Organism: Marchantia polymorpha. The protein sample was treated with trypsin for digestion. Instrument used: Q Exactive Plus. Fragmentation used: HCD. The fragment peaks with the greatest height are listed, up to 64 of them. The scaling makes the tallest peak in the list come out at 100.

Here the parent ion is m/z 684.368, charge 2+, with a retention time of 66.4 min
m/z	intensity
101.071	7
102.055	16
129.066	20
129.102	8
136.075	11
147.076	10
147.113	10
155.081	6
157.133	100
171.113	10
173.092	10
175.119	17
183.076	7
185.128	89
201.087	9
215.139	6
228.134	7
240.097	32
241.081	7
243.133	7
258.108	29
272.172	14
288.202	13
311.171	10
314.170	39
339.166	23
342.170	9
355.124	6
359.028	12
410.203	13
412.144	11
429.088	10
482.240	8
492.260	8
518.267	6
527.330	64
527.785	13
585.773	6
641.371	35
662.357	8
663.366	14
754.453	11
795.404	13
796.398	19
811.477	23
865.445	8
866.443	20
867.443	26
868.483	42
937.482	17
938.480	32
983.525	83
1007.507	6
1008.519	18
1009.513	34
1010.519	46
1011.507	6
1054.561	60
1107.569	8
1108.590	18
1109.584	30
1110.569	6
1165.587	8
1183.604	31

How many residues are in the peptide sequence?
The peptide is 14 residues long.

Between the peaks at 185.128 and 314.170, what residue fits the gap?
Measured gap 129.042 versus residue mass 129.043: a match to glutamate (E).

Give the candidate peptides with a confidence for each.
  AIEAN[Deamidated]GGLNPAALR (99%)

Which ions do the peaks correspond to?
157.133 -> a2, 185.128 -> b2, 983.525 -> y10, 527.330 -> y5, 1054.561 -> y11, 314.170 -> b3, 641.371 -> y6, 1183.604 -> y12, 811.477 -> y8, 175.119 -> y1, 102.055 -> E immonium, 288.202 -> y2, 527.785 -> y11++, 754.453 -> y7, 171.113 -> int(GL), 173.092 -> int(EA-CO), 201.087 -> int(EA), 1165.587 -> y12-H2O, 183.076 -> int(EA-H2O), 228.134 -> int(LN), 243.133 -> int(IE), 215.139 -> int(IE-CO)